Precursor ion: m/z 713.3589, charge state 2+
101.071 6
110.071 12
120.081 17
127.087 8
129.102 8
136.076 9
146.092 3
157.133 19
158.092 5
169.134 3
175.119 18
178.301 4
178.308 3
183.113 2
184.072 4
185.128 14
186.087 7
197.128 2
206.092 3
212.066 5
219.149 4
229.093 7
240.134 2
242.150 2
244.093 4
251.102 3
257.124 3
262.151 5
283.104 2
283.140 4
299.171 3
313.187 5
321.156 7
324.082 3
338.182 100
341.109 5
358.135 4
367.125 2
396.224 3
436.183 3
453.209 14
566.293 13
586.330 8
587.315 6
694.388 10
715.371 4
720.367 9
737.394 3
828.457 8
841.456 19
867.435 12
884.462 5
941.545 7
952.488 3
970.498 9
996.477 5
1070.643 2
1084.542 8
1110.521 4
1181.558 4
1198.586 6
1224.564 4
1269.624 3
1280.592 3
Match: unknown
Neutral mass: 1424.703 Da

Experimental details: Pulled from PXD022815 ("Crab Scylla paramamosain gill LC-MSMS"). The sample comes from Scylla paramamosain. Protease for the digest: trypsin. The instrument in this experiment was Orbitrap Fusion Lumos; ions were fragmented by HCD.